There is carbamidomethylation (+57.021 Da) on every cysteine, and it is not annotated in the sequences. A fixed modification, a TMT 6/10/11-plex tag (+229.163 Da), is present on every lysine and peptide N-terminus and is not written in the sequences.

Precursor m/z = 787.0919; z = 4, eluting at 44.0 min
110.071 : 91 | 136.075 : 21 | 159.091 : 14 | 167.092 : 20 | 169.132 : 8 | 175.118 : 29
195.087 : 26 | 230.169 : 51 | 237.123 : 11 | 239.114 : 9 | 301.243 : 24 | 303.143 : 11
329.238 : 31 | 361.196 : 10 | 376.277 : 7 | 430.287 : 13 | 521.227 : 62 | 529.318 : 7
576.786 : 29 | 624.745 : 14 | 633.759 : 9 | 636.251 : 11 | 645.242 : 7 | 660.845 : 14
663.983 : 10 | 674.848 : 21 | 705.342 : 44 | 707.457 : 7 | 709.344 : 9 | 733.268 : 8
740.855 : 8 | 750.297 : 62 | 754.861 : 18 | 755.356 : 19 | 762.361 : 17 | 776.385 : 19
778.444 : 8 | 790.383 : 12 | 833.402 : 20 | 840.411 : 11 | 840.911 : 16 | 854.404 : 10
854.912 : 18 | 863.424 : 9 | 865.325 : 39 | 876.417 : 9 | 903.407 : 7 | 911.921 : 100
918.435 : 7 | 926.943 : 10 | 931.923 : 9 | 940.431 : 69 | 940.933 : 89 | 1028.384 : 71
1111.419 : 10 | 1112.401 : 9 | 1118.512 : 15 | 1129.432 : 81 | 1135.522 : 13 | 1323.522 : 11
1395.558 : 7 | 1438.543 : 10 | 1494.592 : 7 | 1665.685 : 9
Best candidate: VTCDGAYRPVCAQDGHTYDNDCWR
Probability: 99%
PTMs: only the fixed ones | Theoretical neutral mass: 3144.3439 Da | Mass error: -1.7 ppm | Bonds covered: 20 of 23 | Protein match: Agrin (Agrn, A2ASQ1) | Residues: 314-337 | Organism: Mus musculus | Observed mass: 3144.338 Da
Ion assignments: [(110.071, "Imm-H"), (136.075, "Imm-Y"), (159.091, "Imm-W"), (167.092, "int. GH-CO"), (175.118, "y1"), (195.087, "int. GH"), (230.169, "whole tag"), (239.114, "int. HT"), (301.243, "a1"), (329.238, "b1"), (361.196, "y2"), (430.287, "b2"), (521.227, "y3"), (576.786, "b8++"), (624.745, "y9-H2O++"), (633.759, "y9++"), (636.251, "y4"), (674.848, "b10++"), (705.342, "b4"), (733.268, "y5-NH3"), (750.297, "y5"), (754.861, "b11++"), (762.361, "b5"), (790.383, "b12++"), (833.402, "b6"), (854.404, "b13++"), (854.912, "b13++ isotope"), (865.325, "y6"), (903.407, "b14-NH3++"), (911.921, "b14++"), (931.923, "b15-NH3++"), (940.431, "b15++"), (940.933, "b15++ isotope"), (1028.384, "y7"), (1111.419, "y8-H2O"), (1112.401, "y8-NH3"), (1129.432, "y8"), (1323.522, "y10"), (1438.543, "y11")]

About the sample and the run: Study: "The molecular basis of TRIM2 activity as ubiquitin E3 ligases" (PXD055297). Species listed for the study: Homo sapiens and Mus musculus. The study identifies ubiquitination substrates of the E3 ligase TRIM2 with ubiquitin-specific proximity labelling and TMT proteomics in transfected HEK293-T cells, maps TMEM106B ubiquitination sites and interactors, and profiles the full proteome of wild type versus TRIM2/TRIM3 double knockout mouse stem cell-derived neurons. Experimental condition: method: TMT isobaric labelling, high pH reversed-phase fractionation, nanoLC-MS/MS DDA; fraction: fraction 7. Proteolysis: trypsin. For these spectra the fragmentation method was HCD.